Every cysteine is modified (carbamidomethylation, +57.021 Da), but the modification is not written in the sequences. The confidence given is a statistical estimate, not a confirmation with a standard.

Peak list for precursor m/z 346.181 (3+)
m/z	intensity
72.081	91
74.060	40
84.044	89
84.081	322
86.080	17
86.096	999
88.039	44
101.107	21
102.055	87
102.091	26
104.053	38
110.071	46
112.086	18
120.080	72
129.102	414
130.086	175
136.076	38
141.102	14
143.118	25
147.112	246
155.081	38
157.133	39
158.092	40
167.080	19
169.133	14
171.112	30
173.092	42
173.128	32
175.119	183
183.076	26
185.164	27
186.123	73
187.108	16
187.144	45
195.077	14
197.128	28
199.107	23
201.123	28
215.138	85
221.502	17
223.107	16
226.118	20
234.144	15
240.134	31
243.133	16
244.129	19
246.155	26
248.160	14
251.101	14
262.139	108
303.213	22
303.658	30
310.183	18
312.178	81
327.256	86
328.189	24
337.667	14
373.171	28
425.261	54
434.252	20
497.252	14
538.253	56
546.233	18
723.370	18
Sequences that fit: {"LEAGKFEDK": "98%"}
Monoisotopic mass: 1035.5237 Da | Explained intensity: 66% | Cleavages seen: 5 of 8 | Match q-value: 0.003 | Protein match: NAD(+) hydrolase SARM1 (SARM1, Q6SZW1) | Protein positions: 598-606 | Protein's organism: Homo sapiens | Measured neutral mass: 1035.521 Da
Ions assigned: 86.10 [imm L/I]; 129.10 [y1-H2O]; 84.08 [imm K-NH3]; 147.11 [y1]; 130.09 [y1-NH3]; 262.14 [y2]; 84.04 [imm E-H2O]; 102.06 [imm E]; 215.14 [a2]; 186.12 [GK internal]; 120.08 [imm F]; 538.25 [y4]; 88.04 [imm D]; 74.06 [y1^2]; 373.17 [y3-H2O]; 101.11 [imm K]; 244.13 [y2-H2O]; 723.37 [y6]; 243.13 [b2]

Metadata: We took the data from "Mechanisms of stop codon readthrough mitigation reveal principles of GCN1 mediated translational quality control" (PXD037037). Species in the dataset: Caenorhabditis elegans and Homo sapiens. The protease used was trypsin. The measurements used Q Exactive HF as the mass spectrometer and HCD for fragmentation.